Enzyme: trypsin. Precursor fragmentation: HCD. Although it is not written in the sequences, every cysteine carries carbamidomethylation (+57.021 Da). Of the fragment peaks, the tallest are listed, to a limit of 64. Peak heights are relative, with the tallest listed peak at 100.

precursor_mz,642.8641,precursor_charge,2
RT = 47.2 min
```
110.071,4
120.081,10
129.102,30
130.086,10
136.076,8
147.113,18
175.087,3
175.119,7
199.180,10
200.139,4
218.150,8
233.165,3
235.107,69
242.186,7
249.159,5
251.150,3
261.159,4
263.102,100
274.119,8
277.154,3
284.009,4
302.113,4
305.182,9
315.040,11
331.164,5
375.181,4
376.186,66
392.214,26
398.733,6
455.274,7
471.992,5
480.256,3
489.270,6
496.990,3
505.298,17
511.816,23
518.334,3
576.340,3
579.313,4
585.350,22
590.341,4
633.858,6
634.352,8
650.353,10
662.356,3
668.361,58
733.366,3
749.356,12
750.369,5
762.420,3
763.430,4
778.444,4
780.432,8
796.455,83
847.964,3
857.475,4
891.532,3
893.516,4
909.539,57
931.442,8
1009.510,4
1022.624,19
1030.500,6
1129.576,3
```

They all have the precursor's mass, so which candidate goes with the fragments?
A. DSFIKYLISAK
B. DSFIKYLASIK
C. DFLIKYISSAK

C
Matched b and y ions: 4 for A, 2 for B and 18 for C.

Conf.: confident
Fragment ions: 120.081 = F immonium | 129.102 = y1-H2O | 130.086 = y1-NH3 | 136.076 = Y immonium | 147.113 = y1 | 200.139 = y2-H2O | 218.150 = y2 | 233.165 = int(FL-CO) | 235.107 = a2 | 242.186 = int(IK) | 249.159 = int(YI-CO) | 261.159 = int(FL) | 263.102 = b2 | 277.154 = int(YI) | 305.182 = y3 | 376.186 = b3 | 392.214 = y4 | 398.733 = y7²⁺ | 455.274 = y8²⁺ | 489.270 = b4 | 505.298 = y5 | 511.816 = y9²⁺ | 518.334 = int(LIKY) | 576.340 = y10-H2O²⁺ | 585.350 = y10²⁺ | 633.858 = parent-H2O²⁺ | 634.352 = parent-NH3²⁺ | 650.353 = y6-H2O | 668.361 = y6 | 762.420 = b6-H2O | 778.444 = y7-H2O | 780.432 = b6 | 796.455 = y7 | 891.532 = y8-H2O | 893.516 = b7 | 909.539 = y8 | 1022.624 = y9